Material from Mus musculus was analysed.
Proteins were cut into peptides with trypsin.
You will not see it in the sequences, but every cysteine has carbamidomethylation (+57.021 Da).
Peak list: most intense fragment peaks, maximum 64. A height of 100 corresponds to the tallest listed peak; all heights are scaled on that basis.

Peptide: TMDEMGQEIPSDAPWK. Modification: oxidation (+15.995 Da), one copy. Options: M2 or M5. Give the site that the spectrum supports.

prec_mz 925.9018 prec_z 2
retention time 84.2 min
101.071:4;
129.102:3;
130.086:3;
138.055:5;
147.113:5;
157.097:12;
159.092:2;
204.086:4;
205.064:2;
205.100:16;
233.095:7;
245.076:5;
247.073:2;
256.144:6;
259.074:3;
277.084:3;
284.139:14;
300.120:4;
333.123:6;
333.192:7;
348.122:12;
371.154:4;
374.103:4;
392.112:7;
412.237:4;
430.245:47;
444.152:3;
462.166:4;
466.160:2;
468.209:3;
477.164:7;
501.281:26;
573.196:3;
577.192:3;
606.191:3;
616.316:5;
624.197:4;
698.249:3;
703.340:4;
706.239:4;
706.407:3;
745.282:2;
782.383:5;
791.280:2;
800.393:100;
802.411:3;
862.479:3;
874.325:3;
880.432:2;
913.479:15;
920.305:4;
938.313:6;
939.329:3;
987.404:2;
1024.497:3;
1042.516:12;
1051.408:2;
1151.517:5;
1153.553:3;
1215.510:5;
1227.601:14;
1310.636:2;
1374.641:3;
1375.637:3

It sits on M5: TMDEM[+15.9949]GQEIPSDAPWK. Fits M5, not M2: b2 at 233.095, b3 at 348.122 and b4 at 477.164.

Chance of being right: 0.99
Peak labels:
  101.071 Q immonium
  129.102 y1-H2O
  130.086 y1-NH3
  147.113 y1
  159.092 W immonium
  205.064 int. M[+15.9949]G
  205.100 a2
  233.095 b2
  245.076 int. DE
  247.073 int. MD
  256.144 int. PW-CO
  259.074 int. EM[+15.9949]-H2O
  277.084 int. EM[+15.9949]
  284.139 int. PW
  300.120 int. PSD
  333.123 int. M[+15.9949]GQ
  333.192 y2
  348.122 b3
  371.154 int. PSDA
  374.103 int. DEM[+15.9949]-H2O
  392.112 int. DEM[+15.9949]
  412.237 y3-H2O
  430.245 y3
  462.166 int. EM[+15.9949]GQ
  468.209 int. PSDAP
  477.164 b4
  501.281 y4
  606.191 b5-H2O
  624.197 b5
  703.340 y6
  745.282 b7-CH4SO
  782.383 y7-H2O
  800.393 y7
  874.325 b8-CH4SO
  913.479 y8
  920.305 b8-H2O
  938.313 b8
  987.404 b9-CH4SO
  1042.516 y9
  1051.408 b9
  1153.553 y10-NH3
  1227.601 y11
  1310.636 y12-CH4SO
  1374.641 y12
  1375.637 y12 isotope